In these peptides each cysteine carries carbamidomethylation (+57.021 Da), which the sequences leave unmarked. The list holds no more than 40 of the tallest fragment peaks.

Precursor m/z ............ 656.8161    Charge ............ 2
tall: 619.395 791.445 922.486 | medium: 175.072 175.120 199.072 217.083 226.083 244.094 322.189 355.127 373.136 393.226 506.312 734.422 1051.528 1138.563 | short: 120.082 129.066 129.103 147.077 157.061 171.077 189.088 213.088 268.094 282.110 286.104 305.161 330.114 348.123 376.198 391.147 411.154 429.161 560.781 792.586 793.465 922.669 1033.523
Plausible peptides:
1) SSSEMGDLLAFR | 0.99
PTMs: none
Elemental formula: C55H89N15O20S
Theoretical neutral mass: 1311.6129 Da
Precursor error: +3.6 ppm
Cleavages seen: 10 of 11
From protein: Prostacyclin receptor (PTGIR, P43119)
Position in protein: 268-279
Organism: Homo sapiens
Peak assignments:
175.120	y1 +R
322.189	y2 +F
393.226	y3 +A
506.312	y4 +L
619.395	y5 +L
734.422	y6 +D
791.445	y7 +G
922.486	y8 +M
1051.528	y9 +E
1138.563	y10 +S
175.072	b2 +SS
391.147	b4 +SE
305.161	y2-NH3
376.198	y3-NH3
1033.523	y9-H2O
560.781	y10-H2O 2+
157.061	b2-H2O
244.094	b3-H2O
373.136	b4-H2O
147.077	a2
189.088	int. SE-CO
199.072	int. SE-H2O
217.083	int. SE
330.114	int. SEM-H2O
348.123	int. SEM
120.082	Imm-F

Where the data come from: Sample: Homo sapiens. Peptide fragmentation: HCD.